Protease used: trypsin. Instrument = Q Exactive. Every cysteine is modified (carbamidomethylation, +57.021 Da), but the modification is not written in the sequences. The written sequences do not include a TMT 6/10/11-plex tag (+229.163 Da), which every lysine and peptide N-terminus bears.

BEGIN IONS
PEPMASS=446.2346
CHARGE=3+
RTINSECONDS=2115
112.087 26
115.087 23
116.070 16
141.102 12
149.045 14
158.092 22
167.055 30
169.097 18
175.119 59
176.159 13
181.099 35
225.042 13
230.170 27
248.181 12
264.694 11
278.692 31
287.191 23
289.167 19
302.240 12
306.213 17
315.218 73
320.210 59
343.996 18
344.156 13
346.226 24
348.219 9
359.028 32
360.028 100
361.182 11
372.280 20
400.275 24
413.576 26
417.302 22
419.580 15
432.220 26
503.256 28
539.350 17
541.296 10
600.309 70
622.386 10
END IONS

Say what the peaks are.
* 175.12 = y1 +R
* 361.18 = y3 +GE
* 432.22 = y4 +A
* 503.26 = y5 +A
* 600.31 = y6 +P
* 287.19 = b1 +G
* 400.28 = b2 +L
* 278.69 = b3++ +R
* 158.09 = y1-NH3
* 344.16 = y3-NH3
* 539.35 = b3-NH3
* 320.21 = b4-H3PO4++
* 372.28 = a2
* 413.58 = parent-H3PO4+++
* 141.10 = int. PA-CO
* 169.10 = int. PA
* 112.09 = R-NH3 immonium
* 230.17 = whole tag

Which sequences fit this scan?
GLRT(ph)PAAGER
Reliability: 99%

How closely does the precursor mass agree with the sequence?
Calculated m/z 446.2360 implies an error of -3.2 ppm.

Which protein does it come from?
Borealin (CDCA8, Q53HL2), residues 201 to 210.

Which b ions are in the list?
b1, b2 and b3.

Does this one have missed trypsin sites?
The missed-cleavage count is 1, with no cut after R3.